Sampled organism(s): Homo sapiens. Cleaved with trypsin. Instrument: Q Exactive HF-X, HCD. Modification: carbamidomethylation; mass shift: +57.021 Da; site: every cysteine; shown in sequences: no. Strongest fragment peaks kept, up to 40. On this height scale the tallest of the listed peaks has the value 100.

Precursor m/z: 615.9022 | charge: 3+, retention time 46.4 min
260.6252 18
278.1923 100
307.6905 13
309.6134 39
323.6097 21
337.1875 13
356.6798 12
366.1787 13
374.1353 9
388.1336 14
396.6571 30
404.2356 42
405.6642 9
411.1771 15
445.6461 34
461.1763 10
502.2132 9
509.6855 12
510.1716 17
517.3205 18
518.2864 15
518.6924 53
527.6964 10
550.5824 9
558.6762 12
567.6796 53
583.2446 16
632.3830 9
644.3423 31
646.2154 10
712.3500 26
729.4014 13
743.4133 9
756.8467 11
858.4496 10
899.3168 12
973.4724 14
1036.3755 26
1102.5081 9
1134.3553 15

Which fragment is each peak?
mz,ion
278.19,y2
502.21,y4
712.35,y6
356.68,y6++
646.22,b5
323.61,b5++
388.13,b6++
445.65,b7++
510.17,b8++
1134.36,b9
567.68,b9++
404.24,y4-H3PO4
517.32,y5-H3PO4
307.69,y6-H3PO4++
729.40,y7-H3PO4
858.45,y8-H3PO4
973.47,y9-H3PO4
1102.51,y10-H3PO4
411.18,b4-H3PO4
396.66,b7-H3PO4++
461.18,b8-H3PO4++
1036.38,b9-H3PO4
518.69,b9-H3PO4++
558.68,b9-H2O++
583.24,precursor-H3PO4+++

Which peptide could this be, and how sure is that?
HGS[+79.9663]FHEDEDPIGS[+79.9663]PR[+6.0201]
Confidence: very strong, 99%
Runners-up: none